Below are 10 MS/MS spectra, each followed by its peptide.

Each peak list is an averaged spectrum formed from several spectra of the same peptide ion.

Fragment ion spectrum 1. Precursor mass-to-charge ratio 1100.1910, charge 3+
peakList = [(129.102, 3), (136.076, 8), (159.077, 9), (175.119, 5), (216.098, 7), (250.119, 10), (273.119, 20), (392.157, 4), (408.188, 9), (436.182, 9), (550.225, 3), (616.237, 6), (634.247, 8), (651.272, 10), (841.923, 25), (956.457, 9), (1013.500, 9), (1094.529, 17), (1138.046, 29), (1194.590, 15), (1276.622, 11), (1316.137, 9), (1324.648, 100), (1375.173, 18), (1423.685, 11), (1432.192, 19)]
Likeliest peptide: SANYNTPYLSYINDYGGRPVLSFIC(cam)NGSR (confidence 90%)
Mods: carbamidomethylation on C25 | Bond coverage: 11 of 28
Peaks accounted for:
immonium Y 136.076
b2 159.077
y1 175.119
internal NT 216.098
b3 273.119
internal NYN 392.157
a4 408.188
b4 436.182
b5 550.225
b6-NH3 634.247
b6 651.272
y15++ 841.923
y17++ 956.457
y19++ 1094.529
y20++ 1138.046
y21++ 1194.590
y23-NH3++ 1316.137
y23++ 1324.648
y24++ 1375.173
y25-NH3++ 1423.685
y25++ 1432.192

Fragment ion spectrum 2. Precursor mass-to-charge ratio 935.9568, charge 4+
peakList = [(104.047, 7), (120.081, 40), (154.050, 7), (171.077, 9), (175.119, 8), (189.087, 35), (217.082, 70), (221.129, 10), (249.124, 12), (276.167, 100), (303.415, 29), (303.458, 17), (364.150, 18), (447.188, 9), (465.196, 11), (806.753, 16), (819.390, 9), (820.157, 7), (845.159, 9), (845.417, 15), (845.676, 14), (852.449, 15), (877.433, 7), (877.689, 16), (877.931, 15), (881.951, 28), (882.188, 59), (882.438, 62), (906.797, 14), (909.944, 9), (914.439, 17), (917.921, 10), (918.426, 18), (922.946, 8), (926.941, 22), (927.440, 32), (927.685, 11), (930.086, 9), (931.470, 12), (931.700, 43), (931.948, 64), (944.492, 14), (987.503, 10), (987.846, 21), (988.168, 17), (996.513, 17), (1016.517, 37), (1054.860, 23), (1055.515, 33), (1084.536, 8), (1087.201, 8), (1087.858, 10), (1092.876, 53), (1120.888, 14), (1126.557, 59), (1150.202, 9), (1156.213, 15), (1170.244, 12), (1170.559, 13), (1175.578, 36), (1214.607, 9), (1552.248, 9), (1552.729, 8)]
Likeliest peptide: SEFTNDSELYHGNRVPFVPRYGAGSSVNGVIDTR (confidence 90%)
Mods: none | Bond coverage: 13 of 33
Peaks accounted for:
immonium F 120.081
y1 175.119
a2 189.087
b2 217.082
internal FT-CO 221.129
internal FT 249.124
y2 276.167
b3 364.150
b4-H2O 447.188
b4 465.196
y23+++ 806.753
y31++++ 845.159
y31++++ isotope 845.417
y31++++ 2nd isotope 845.676
y24+++ 852.449
y25+++ 906.797
p-NH3++++ 931.700
p-NH3++++ isotope 931.948
y26+++ 944.492
y27+++ 987.503
y27+++ isotope 987.846
y27+++ 2nd isotope 988.168
y19++ 996.513
y28+++ 1016.517
y29+++ 1054.860
y30+++ 1092.876
y31+++ 1126.557
y13-H2O 1214.607

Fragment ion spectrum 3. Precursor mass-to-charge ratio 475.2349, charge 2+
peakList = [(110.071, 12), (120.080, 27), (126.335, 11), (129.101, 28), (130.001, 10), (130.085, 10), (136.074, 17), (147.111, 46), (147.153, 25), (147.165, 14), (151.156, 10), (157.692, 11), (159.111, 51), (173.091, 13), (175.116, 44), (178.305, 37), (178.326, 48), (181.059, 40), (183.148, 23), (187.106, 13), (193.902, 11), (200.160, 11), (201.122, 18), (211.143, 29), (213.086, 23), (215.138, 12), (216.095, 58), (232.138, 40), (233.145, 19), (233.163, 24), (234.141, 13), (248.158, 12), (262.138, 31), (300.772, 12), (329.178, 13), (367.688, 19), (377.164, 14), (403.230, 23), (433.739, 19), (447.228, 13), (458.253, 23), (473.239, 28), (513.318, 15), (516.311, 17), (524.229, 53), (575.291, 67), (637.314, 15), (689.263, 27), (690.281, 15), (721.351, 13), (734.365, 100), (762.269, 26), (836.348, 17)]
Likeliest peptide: SQPIFN(deam)DK (confidence 99%)
Mods: deamidation on N6 | Bond coverage: 6 of 7
Peaks accounted for:
immonium F 120.080
y1-H2O 129.101
y1-NH3 130.085
y1 147.111
b2 216.095
y2 262.138
y6++ 367.688
y3 377.164
internal PIFN(deam) 473.239
y4 524.229
y5 637.314
y6 734.365

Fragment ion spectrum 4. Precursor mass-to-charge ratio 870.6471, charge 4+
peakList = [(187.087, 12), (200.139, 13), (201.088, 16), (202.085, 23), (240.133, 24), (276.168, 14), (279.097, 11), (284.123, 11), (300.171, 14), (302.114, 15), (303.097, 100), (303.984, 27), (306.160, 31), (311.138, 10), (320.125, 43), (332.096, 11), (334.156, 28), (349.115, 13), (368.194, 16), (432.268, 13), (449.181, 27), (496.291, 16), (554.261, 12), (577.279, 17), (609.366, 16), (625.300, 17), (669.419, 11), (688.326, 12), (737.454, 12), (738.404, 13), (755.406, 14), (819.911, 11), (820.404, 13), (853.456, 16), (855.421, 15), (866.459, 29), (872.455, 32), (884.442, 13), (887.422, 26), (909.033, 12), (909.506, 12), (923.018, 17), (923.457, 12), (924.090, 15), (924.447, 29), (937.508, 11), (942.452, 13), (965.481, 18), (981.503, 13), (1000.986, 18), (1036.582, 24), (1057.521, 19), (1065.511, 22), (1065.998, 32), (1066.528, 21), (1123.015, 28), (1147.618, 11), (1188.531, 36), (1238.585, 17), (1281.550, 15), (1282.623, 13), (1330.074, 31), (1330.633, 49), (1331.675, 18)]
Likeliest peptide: SNM(ox)ASADQPSVMDEAYKEFVMQLASWDTRR (confidence 90%)
Mods: oxidation on M3 | Bond coverage: 11 of 29
Peaks accounted for:
b2 202.085
b3-NH3 332.096
b3 349.115
y3 432.268
y12++ 755.406
y13++ 819.911
y6 820.404
y15++ 965.481
y16++ 1000.986
y17++ 1065.511
y17++ isotope 1065.998
y18++ 1123.015
y19++ 1188.531
b24++ 1330.633

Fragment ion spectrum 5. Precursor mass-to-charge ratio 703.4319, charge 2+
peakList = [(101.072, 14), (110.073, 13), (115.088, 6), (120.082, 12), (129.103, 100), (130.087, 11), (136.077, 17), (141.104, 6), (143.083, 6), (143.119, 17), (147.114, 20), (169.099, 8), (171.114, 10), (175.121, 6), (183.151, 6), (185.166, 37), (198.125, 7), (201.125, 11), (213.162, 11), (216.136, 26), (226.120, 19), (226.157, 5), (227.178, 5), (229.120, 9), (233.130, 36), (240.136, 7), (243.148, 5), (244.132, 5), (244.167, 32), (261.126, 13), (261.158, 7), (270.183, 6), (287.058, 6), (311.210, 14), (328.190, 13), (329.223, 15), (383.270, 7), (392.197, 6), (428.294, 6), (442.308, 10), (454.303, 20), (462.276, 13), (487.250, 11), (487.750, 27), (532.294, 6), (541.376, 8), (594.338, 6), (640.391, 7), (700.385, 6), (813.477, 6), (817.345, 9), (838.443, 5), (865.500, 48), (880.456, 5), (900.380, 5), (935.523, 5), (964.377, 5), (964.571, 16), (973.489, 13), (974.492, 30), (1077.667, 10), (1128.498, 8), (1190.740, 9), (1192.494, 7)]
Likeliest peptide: SKLIVPQWPLPK (confidence 99%)
Mods: none | Bond coverage: 8 of 11
Peaks accounted for:
immonium Q 101.072
y1-H2O 129.103
y1-NH3 130.087
y1 147.114
b2-H2O 198.125
b2 216.136
y2-H2O 226.157
y2 244.167
b3-H2O 311.210
b3 329.223
b4 442.308
y4 454.303
b5 541.376
y5 640.391
y7 865.500
y8 964.571
y10 1190.740

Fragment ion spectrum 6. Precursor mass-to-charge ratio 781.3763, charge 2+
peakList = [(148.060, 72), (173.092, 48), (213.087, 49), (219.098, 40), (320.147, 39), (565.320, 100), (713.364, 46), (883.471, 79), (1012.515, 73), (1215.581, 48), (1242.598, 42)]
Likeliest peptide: RNAKNEAVETETAE (confidence 90%)
Mods: none | Bond coverage: 6 of 13
Peaks accounted for:
y1 148.060
internal TA 173.092
y2 219.098
y3 320.147
b6 713.364
b8 883.471
b9 1012.515
b11 1242.598

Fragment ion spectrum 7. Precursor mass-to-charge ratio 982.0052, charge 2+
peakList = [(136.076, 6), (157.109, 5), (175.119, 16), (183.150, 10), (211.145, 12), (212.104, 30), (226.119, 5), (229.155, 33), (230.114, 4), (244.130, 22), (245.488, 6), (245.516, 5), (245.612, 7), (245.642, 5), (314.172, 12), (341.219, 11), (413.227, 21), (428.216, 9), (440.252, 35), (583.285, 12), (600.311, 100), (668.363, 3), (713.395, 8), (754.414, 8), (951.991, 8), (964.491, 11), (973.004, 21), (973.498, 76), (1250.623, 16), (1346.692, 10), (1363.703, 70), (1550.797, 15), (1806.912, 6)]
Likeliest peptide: RGSAIDLPVYSYVEHTR (confidence 90%)
Mods: none | Bond coverage: 5 of 16
Peaks accounted for:
immonium Y 136.076
y1-H2O 157.109
y1 175.119
internal LP-CO 183.150
internal LP 211.145
y3 413.227
b6-NH3 583.285
b6 600.311
b7 713.395
p-H2O++ 973.004
p-NH3++ 973.498
y10 1250.623
y11 1363.703
b14 1550.797
y16 1806.912

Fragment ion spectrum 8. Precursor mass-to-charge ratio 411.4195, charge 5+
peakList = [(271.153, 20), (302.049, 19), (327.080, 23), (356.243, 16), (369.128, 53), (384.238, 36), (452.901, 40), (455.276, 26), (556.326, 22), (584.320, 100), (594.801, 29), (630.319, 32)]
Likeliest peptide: RNLAELPASAAHSHQHSVK (confidence 90%)
Mods: none | Bond coverage: 7 of 18
Peaks accounted for:
b2 271.153
a3 356.243
b3 384.238
y13+++ 452.901
b4 455.276
a5 556.326
b5 584.320
y11++ 594.801
y12++ 630.319

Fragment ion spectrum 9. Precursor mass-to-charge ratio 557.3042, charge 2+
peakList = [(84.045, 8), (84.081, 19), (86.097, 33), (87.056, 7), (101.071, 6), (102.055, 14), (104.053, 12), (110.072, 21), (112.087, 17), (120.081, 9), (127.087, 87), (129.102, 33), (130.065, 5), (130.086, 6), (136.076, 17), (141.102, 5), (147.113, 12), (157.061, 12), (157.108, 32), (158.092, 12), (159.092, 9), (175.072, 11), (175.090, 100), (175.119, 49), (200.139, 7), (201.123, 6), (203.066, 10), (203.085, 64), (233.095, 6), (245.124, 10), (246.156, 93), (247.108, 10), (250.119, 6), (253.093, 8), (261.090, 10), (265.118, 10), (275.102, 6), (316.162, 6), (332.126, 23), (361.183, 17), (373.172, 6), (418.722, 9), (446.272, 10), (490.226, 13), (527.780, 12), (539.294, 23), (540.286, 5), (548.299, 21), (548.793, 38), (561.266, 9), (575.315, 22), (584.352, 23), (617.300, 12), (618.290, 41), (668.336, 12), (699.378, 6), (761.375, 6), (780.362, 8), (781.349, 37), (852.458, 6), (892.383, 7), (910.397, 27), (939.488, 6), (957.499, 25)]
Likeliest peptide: RPVADEIASR (confidence 99%)
Mods: none | Bond coverage: 6 of 9
Peaks accounted for:
immonium E-H2O 84.045
immonium L/I 86.097
immonium E 102.055
immonium R-NH3 112.087
y1-H2O 157.108
y1-NH3 158.092
y1 175.119
y2-NH3 245.124
y3-NH3 316.162
y4 446.272
b5 539.294
p-H2O++ 548.299
p-NH3++ 548.793
y5 575.315
b6 668.336
y7 761.375
b8 852.458
b9 939.488
y9 957.499

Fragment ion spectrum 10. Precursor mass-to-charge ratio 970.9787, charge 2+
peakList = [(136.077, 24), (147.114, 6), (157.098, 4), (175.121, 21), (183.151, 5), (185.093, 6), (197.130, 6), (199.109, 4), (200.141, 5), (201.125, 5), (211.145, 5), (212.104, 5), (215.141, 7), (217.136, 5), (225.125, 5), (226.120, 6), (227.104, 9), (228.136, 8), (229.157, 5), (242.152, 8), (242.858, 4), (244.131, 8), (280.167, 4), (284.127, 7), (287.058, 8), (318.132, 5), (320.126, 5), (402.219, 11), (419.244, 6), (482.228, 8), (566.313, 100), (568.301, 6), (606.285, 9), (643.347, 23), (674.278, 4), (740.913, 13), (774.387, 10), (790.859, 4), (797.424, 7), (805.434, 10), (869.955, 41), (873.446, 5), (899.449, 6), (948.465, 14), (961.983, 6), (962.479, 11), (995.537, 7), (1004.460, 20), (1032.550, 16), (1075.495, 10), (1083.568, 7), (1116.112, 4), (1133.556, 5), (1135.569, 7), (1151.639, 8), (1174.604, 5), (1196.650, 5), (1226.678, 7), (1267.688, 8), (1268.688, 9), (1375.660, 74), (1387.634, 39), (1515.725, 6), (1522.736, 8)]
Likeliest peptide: SDEEGRALLAAFDFPFR (confidence 99%)
Mods: none | Bond coverage: 10 of 16
Peaks accounted for:
y1 175.121
y3-NH3 402.219
y3 419.244
y4 566.313
b6 674.278
y13++ 740.913
y14++ 805.434
y15++ 869.955
y7 899.449
p-H2O++ 961.983
p-NH3++ 962.479
y9 1083.568
y10 1196.650
y11 1267.688
y11 isotope 1268.688
b13 1375.660
b14 1522.736

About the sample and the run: Sample source (organism): Escherichia coli. Peptides were fragmented with HCD.